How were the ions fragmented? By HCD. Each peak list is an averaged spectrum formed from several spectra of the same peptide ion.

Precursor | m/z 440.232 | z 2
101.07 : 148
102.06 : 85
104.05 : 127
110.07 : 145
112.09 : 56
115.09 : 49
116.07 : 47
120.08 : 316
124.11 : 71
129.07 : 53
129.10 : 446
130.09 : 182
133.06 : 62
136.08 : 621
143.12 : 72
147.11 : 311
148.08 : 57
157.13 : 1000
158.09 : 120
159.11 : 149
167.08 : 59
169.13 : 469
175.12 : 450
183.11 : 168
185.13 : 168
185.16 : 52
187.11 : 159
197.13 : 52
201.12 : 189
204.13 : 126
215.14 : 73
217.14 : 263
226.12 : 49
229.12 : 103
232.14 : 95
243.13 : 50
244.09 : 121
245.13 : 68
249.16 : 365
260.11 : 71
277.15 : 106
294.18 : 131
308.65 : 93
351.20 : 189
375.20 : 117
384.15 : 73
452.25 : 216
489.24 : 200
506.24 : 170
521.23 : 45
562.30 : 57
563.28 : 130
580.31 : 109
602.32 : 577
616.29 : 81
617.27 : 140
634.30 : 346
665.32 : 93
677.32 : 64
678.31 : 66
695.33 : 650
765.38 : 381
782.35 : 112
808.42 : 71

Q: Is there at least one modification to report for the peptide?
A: No, none to report.

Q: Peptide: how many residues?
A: Residues: 8.

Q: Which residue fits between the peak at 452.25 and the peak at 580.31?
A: The step is 128.06; glutamine (Q) has residue mass 128.06 and matches it.

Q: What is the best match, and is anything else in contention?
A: ALDQTGFK (secure)

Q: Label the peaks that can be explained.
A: 101.07: imm. Q, 120.08: imm. F, 129.10: y1-H2O, 130.09: y1-NH3, 147.11: y1, 157.13: a2, 185.13: b2, 277.15: y2-NH3, 294.18: y2, 351.20: y3, 452.25: y4, 562.30: y5-H2O, 563.28: y5-NH3, 580.31: y5, 677.32: y6-H2O, 678.31: y6-NH3, 695.33: y6, 808.42: y7

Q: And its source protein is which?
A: tRNA N6-adenosine threonylcarbamoyltransferase (tsaD, P05852), residues 254 to 261.

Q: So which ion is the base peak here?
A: The ion at m/z 157.13 is a2, corresponding to the first 2 residues (AL), charge 1+, minus CO.

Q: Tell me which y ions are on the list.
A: y1, y2, y3, y4, y5, y6 and y7.